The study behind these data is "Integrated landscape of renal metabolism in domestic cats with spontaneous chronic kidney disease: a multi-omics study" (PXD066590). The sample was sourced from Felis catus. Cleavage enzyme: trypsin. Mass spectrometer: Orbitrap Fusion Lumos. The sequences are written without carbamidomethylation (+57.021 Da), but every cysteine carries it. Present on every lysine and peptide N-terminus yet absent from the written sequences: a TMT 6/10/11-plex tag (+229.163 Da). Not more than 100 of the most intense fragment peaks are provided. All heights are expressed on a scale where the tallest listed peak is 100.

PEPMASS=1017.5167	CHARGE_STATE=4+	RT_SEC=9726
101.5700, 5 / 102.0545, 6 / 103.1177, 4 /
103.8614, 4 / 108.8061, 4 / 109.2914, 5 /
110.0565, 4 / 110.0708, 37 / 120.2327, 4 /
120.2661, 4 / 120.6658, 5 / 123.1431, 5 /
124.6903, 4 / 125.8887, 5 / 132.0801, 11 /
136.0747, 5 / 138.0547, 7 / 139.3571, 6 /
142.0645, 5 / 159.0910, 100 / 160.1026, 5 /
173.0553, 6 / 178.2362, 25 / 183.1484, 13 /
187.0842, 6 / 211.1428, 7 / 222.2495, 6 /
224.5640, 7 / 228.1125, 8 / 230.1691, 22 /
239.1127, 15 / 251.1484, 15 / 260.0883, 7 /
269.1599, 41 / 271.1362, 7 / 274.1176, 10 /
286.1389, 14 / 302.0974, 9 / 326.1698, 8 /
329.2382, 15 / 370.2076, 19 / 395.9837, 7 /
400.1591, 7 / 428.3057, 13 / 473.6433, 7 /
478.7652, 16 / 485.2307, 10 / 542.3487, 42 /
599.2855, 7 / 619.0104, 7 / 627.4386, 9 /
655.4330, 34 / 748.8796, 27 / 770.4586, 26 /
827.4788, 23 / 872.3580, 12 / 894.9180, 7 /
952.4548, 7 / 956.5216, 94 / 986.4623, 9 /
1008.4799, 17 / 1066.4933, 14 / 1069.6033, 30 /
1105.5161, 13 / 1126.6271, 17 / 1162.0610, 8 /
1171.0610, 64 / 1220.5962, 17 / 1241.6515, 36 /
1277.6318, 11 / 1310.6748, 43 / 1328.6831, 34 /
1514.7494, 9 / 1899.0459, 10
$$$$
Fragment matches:
y2 269.1599
y3 370.2076
y4 485.2307
y7 872.3580
y13²⁺ 894.9180
y15²⁺ 1008.4799
y18²⁺ 1171.0610
y19²⁺ 1220.5962
b1 329.2382
b2 428.3057
b3 542.3487
b4 655.4330
b5 770.4586
b6 827.4788
b7 956.5216
b8 1069.6033
b9 1126.6271
b10 1241.6515
b11 1328.6831
y2-H2O 251.1484
y18-H2O²⁺ 1162.0610
b11-H2O 1310.6748
a4 627.4386
internal-N[Deamidated]G 173.0553
internal-PL-CO 183.1484
internal-PL 211.1428
internal-TH 239.1127
internal-GDS 260.0883
internal-SW 274.1176
internal-LN[Deamidated]G 286.1389
internal-N[Deamidated]GE 302.0974
internal-PLD 326.1698
immonium E 102.0545
immonium H 110.0708
immonium W 159.0910
intact tag 230.1691
Hits:
1) VVNLN[Deamidated]GELGDSWIVPLDNLTKDDLDEEEDTHL (confidence 99%)
Modifications: deamidation on N5
Theoretical neutral mass: 4066.0312 Da
Precursor error: +1.6 ppm
Bonds covered: 19 of 31
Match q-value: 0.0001
Measured neutral mass: 4066.038 Da
Stretches of unproven order: W12-I13, P15-D17, N18-L19, T20-D25, H31-L32